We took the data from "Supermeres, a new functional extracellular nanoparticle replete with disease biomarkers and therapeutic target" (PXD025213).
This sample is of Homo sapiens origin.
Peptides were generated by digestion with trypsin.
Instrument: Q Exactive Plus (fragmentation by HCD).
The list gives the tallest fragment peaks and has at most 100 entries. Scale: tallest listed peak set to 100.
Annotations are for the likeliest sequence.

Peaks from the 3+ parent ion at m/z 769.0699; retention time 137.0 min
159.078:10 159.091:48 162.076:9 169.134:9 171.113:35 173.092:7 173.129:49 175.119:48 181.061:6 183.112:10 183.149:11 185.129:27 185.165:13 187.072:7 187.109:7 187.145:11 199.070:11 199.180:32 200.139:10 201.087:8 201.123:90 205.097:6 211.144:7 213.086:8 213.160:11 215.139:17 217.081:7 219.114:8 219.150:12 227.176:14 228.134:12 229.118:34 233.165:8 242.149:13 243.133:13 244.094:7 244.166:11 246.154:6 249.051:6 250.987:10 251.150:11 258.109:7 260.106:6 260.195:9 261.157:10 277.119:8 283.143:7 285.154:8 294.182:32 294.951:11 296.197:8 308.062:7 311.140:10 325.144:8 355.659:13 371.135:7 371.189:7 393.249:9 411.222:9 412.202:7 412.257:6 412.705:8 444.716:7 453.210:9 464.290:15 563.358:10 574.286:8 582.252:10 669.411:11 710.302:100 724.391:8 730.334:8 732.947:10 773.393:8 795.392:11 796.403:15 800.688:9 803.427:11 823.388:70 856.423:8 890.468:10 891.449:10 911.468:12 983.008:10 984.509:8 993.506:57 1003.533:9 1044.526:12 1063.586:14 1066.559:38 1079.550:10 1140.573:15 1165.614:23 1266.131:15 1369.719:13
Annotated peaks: 710.30: b(6), 823.39: b(7), 993.51: b(9), 1066.56: y(9), 294.18: y(2), 1165.61: y(10), 1140.57: b(10), 464.29: y(4), 1369.72: y(12), 355.66: b(6)^2, 251.15: b(2), 563.36: y(5), 582.25: b(5), 393.25: y(3), 453.21: b(4), 984.51: y(17)^2, 412.20: b(7)^2, 412.26: internal QILG
Call: HISDEQILGFVENLM(ox)VAVFK [0.99]
Monoisotopic mass: 2304.1824 Da; Precursor mass error: +2.4 ppm; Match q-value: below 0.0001; Species: Homo sapiens; Neutral mass: 2304.188 Da